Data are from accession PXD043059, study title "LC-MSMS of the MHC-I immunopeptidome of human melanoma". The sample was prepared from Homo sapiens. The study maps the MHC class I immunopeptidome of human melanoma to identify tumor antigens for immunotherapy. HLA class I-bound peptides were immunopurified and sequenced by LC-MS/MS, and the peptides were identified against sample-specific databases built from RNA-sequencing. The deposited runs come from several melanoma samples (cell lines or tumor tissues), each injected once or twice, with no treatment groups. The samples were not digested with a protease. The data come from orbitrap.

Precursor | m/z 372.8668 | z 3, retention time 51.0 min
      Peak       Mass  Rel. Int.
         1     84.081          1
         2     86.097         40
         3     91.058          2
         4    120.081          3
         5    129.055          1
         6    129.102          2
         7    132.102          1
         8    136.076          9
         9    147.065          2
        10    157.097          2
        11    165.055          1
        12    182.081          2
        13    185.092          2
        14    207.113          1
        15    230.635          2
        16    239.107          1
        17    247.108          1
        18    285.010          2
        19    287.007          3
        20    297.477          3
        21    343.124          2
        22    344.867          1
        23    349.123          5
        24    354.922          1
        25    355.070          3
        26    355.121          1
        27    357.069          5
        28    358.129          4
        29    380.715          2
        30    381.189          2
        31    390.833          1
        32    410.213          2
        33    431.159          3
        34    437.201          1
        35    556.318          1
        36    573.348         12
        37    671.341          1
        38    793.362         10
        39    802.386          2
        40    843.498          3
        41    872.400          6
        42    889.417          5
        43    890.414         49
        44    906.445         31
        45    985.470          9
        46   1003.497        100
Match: IPSMDRREL - near certain
Modifications: none | Chemical formula: C46H81N15O15S | Theoretical neutral mass: 1115.5757 Da | Error: +2.5 ppm | Share of listed intensity explained: 58% | Cleavages seen: 5 of 8 | Protein: Tetratricopeptide repeat protein 14 (TTC14, Q96N46) | Position in protein: 110-118 | Residues whose order the peaks leave open: M4-D5, R6-E8
Fragment matches:
86.097  L/I immonium
132.102  y1
157.097  int. PS-CO
185.092  int. PS
410.213  y6++
431.159  int. PSMD
556.318  y4-NH3
573.348  y4
671.341  y5-NH3
802.386  y6-NH3
889.417  y7-NH3
906.445  y7
1003.497  y8